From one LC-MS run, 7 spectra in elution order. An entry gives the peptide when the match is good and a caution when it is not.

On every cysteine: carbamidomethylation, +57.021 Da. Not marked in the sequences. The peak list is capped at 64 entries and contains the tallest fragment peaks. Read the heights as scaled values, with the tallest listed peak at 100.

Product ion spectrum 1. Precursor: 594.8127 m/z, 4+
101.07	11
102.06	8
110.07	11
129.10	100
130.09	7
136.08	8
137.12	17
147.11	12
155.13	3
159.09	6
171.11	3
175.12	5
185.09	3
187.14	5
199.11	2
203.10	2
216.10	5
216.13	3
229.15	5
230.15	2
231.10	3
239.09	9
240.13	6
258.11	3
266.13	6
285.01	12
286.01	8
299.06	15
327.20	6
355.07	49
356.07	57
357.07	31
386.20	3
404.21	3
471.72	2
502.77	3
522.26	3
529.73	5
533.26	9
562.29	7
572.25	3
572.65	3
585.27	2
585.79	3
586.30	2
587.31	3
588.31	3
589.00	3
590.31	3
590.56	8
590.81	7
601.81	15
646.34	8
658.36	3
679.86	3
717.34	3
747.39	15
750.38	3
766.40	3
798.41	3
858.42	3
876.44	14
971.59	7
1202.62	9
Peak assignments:
- imm Q, 101.07
- imm E, 102.06
- y1-H2O, 129.10
- y1-NH3, 130.09
- y1, 147.11
- b2, 230.15
- internal PTK, 327.20
- y3-H2O, 386.20
- y3, 404.21
- b8-NH3²⁺, 471.72
- y8²⁺, 502.77
- b9-NH3²⁺, 522.26
- y4, 533.26
- b10²⁺, 587.31
- b5, 588.31
- prec-NH3⁴⁺, 590.31
- prec-NH3⁴⁺+i, 590.56
- prec-NH3⁴⁺+2i, 590.81
- y10²⁺, 601.81
- y5, 646.34
- y11²⁺, 658.36
- b6, 717.34
- y6, 747.39
- y7-H2O, 858.42
- y7, 876.44
- y10, 1202.62
Candidates:
#1 KTETQEKNTLPTKETIEQEK as its M+1 isotope [probable]

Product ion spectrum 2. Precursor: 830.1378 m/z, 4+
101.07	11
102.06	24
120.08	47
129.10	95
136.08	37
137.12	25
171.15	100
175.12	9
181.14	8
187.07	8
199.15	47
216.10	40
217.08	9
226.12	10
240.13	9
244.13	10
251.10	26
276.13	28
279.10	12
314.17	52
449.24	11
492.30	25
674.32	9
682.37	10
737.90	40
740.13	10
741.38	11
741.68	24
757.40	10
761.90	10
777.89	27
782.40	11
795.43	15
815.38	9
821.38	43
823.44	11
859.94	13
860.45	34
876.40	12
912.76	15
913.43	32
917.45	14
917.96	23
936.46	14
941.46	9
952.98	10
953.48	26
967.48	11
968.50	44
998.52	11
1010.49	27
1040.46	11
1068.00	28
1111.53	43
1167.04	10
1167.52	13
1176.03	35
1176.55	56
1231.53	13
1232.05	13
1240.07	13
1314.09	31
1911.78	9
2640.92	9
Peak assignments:
- imm Q, 101.07
- imm E, 102.06
- imm F, 120.08
- imm Y, 136.08
- a2, 171.15
- y1, 175.12
- internal DA, 187.07
- b2, 199.15
- internal SQ, 216.10
- internal ES, 217.08
- internal YS, 251.10
- internal QF, 276.13
- internal DY, 279.10
- b3, 314.17
- y9²⁺, 492.30
- b6-H2O, 674.32
- y13²⁺, 737.90
- y14²⁺, 795.43
- b7-H2O, 821.38
- y15²⁺, 859.94
- y16²⁺, 917.45
- y17²⁺, 952.98
- y18²⁺, 1010.49
- y27³⁺, 1040.46
- y19²⁺, 1068.00
- y20²⁺, 1111.53
- y21-H2O²⁺, 1167.04
- y21-NH3²⁺, 1167.52
- y21²⁺, 1176.03
- y22²⁺, 1240.07
Candidates:
#1 VVDYSQFQESDDADEDYGRDSGPPTKKIR [secure]

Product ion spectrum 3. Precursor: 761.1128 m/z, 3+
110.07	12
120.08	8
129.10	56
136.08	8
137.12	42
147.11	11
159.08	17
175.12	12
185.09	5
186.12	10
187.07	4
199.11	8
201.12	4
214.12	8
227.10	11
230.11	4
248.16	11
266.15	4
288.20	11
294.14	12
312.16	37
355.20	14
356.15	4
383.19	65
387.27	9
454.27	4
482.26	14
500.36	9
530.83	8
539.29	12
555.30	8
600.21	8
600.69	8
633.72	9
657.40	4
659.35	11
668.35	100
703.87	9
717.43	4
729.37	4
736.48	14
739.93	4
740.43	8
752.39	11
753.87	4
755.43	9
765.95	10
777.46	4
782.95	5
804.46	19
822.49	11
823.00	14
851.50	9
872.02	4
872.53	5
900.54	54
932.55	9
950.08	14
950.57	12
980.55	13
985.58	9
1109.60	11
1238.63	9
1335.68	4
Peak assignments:
- y1-H2O, 129.10
- y1, 147.11
- a2, 185.09
- y2, 248.16
- b3-H2O, 294.14
- b3, 312.16
- a4, 355.20
- b4, 383.19
- b5, 482.26
- y11²⁺, 530.83
- b6, 539.29
- y8, 717.43
- prec-NH3³⁺, 755.43
- y15²⁺, 765.95
- b15²⁺, 782.95
- y9, 804.46
- y16²⁺, 822.49
- y16²⁺+i, 823.00
- y17²⁺, 872.02
- y18²⁺, 900.54
- y10, 932.55
- y19²⁺, 950.08
- y20²⁺, 985.58
Candidates:
#1 [-17.0265]-QTVAVGVIKNVEKKSGGAGKVTK [secure]

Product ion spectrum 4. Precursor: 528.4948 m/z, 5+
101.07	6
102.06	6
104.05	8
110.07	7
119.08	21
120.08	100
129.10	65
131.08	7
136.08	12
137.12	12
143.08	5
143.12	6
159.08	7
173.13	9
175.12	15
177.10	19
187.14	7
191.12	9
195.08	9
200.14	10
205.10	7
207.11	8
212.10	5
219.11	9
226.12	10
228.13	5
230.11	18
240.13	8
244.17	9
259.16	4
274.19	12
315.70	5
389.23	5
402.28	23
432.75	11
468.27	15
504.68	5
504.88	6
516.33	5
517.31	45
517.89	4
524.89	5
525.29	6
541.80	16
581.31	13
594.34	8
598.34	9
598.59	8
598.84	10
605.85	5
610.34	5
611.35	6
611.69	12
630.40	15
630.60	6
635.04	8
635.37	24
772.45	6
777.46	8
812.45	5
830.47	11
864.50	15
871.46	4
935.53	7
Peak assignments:
- imm Q, 101.07
- imm E, 102.06
- imm F, 120.08
- internal AS-CO, 131.08
- internal AS, 159.08
- y1, 175.12
- internal FA-CO, 191.12
- internal LN-CO, 200.14
- b2-H2O, 212.10
- internal FA, 219.11
- internal LN, 228.13
- b2, 230.11
- y4²⁺, 259.16
- y2, 274.19
- y5²⁺, 315.70
- y6²⁺, 389.23
- y3, 402.28
- y7²⁺, 432.75
- y8²⁺, 468.27
- y4, 517.31
- prec-NH3⁵⁺, 524.89
- y9²⁺, 541.80
- y15³⁺, 594.34
- y10²⁺, 605.85
- y5, 630.40
- y6, 777.46
- y7, 864.50
- y8, 935.53
Candidates:
#1 TQEKEQIKTLNNKFASFIDKVR as its M+1 isotope [probable]

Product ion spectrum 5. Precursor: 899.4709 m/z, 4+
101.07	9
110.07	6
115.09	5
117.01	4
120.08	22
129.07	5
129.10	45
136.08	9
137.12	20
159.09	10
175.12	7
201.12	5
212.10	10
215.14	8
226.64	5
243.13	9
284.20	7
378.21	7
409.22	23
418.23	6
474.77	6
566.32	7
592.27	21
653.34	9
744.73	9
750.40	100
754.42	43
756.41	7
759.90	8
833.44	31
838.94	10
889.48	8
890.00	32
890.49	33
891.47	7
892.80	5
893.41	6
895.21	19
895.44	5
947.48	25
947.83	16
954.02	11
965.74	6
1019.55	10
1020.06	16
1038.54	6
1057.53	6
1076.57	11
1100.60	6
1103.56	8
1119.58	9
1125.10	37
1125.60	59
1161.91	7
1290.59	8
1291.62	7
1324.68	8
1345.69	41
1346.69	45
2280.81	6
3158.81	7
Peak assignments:
- imm Q, 101.07
- imm F, 120.08
- imm Y, 136.08
- y1, 175.12
- internal NP, 212.10
- a2, 215.14
- b2, 243.13
- y3, 409.22
- b8²⁺, 474.77
- internal PPPNAD, 592.27
- y19³⁺, 750.40
- b6, 754.42
- y13²⁺, 759.90
- y14²⁺, 833.44
- y25³⁺, 947.48
- y16²⁺, 954.02
- y17²⁺, 1019.55
- b18²⁺, 1038.54
- y18²⁺, 1076.57
- y19²⁺, 1125.10
- y19²⁺+i, 1125.60
- b12, 1345.69
- b12+i, 1346.69
Candidates:
#1 IELQRNPPPNADPNMKLFTIRGTPQQIDYAR as its M+1 isotope [probable]

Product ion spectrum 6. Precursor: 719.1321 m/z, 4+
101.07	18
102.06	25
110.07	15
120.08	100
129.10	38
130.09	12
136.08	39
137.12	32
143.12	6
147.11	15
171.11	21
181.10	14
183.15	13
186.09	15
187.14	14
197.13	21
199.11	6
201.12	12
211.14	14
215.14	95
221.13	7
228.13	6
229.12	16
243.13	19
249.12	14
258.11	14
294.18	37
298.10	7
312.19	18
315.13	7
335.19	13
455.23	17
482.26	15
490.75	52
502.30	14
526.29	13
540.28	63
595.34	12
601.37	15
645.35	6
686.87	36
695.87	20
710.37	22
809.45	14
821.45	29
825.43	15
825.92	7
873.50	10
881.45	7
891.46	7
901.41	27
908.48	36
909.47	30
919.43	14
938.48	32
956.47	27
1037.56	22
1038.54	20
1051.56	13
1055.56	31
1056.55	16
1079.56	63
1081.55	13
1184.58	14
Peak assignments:
- imm Q, 101.07
- imm E, 102.06
- imm H, 110.07
- imm F, 120.08
- y1-H2O, 129.10
- y1-NH3, 130.09
- imm Y, 136.08
- a2, 143.12
- y1, 147.11
- b2, 171.11
- internal PL-CO, 183.15
- internal GQ, 186.09
- internal LT-CO, 187.14
- internal VP, 197.13
- internal PL, 211.14
- internal LT, 215.14
- internal VQ, 228.13
- internal QE, 258.11
- internal PLT-H2O, 294.18
- internal PLT, 312.19
- internal QDA, 315.13
- b8²⁺, 455.23
- b9²⁺, 490.75
- y4, 502.30
- b10²⁺, 540.28
- y5, 601.37
- b12²⁺, 645.35
- b13-H2O²⁺, 686.87
- b13²⁺, 695.87
- y7, 821.45
- y8-NH3, 891.46
- y8, 908.48
- a10, 1051.56
- y9, 1055.56
- b10, 1079.56
Candidates:
#1 IGRTHTQDAVPLTLGQEFSGYVQQVK as its M+1 isotope [probable]

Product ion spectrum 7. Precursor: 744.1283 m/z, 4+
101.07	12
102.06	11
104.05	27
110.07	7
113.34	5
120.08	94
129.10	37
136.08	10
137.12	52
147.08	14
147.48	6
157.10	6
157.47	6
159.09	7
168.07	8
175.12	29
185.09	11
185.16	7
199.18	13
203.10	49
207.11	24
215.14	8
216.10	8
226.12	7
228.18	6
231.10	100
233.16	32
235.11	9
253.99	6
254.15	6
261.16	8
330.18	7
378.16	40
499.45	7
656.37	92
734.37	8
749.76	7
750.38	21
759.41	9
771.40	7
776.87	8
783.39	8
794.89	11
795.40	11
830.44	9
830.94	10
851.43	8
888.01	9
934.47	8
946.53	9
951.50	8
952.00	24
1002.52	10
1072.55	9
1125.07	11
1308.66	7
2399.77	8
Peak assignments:
- imm Q, 101.07
- imm E, 102.06
- imm M, 104.05
- imm F, 120.08
- internal GV-CO, 129.10
- internal GV, 157.10
- y1, 175.12
- a2, 203.10
- internal SF-CO, 207.11
- internal NT, 216.10
- b2, 231.10
- internal FL-CO, 233.16
- internal SF, 235.11
- internal FL, 261.16
- b3, 378.16
- y6, 656.37
- y13²⁺, 759.41
- y7, 771.40
- y15²⁺, 830.44
- y15²⁺+i, 830.94
- y17²⁺, 951.50
Candidates:
#1 TEFLSFMNTELAAFTKNQKDPGVLDR as its M+1 isotope [favoured]
#2 TEFLSFMNTELAAFTKN[+0.9840]QKDPGVLDR [outside chance]
#3 TEFLSFMNTELAAFTKNQ[+0.9840]KDPGVLDR [outside chance]

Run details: The sample was taken from Homo sapiens. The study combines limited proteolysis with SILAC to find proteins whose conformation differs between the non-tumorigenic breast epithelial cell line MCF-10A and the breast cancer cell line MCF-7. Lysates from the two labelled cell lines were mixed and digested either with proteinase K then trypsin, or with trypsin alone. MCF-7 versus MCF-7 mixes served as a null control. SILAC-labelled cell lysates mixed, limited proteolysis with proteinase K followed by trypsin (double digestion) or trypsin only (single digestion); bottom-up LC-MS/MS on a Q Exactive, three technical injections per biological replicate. Sample conditions: strain: MCF-7; material: cell lysate; method: SILAC, Q Exactive; silac pair: MCF-7 vs MCF-7 control. The digestion used trypsin. Fragmentation mode: HCD.